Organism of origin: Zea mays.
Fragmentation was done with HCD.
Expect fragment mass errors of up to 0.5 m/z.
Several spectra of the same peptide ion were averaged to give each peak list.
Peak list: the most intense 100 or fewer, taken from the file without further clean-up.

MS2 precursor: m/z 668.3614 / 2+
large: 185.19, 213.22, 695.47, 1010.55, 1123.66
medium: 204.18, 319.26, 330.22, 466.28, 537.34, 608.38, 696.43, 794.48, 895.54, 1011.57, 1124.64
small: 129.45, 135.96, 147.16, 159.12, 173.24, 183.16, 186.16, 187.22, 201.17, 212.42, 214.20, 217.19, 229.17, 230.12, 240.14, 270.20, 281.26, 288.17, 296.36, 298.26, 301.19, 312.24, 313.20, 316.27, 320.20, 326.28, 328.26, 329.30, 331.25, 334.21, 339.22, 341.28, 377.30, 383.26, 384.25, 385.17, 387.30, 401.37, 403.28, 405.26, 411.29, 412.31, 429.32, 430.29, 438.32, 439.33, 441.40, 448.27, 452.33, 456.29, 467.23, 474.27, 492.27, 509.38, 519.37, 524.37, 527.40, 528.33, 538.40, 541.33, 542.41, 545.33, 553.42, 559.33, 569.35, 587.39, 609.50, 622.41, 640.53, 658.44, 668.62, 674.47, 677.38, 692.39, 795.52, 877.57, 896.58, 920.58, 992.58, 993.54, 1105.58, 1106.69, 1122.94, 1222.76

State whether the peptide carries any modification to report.
None.

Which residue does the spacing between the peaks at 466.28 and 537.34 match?
The gap amounts to 71.06; the matching residue is alanine (A) at residue mass 71.04.

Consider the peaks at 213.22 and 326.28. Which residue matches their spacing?
Between the peaks lies a gap of 113.06, matching leucine or isoleucine (L/I), for which the residue mass is 113.08.

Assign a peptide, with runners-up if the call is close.
LVLDTVSAAFDGK (prob. 99%)

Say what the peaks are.
* 185.19 = a2
* 695.47 = y7
* 1123.66 = y11
* 213.22 = b2
* 1010.55 = y10
* 895.54 = y9
* 466.28 = y4
* 537.34 = y5
* 794.48 = y8
* 1124.64 = y11 M+1
* 608.38 = y6
* 204.18 = y2
* 319.26 = y3
* 696.43 = y7 M+1
* 1011.57 = y10 M+1
* 1105.58 = y11-H2O
* 896.58 = y9 M+1
* 992.58 = y10-H2O
* 795.52 = y8 M+1
* 609.50 = y6 M+1
* 467.23 = y4 M+1
* 677.38 = y7-H2O
* 524.37 = b5-H2O
* 298.26 = a3
* 542.41 = b5
* 538.40 = y5 M+1
* 1222.76 = y12
* 441.40 = b4
* 147.16 = y1
* 877.57 = y9-H2O
* 301.19 = y3-H2O
* 326.28 = b3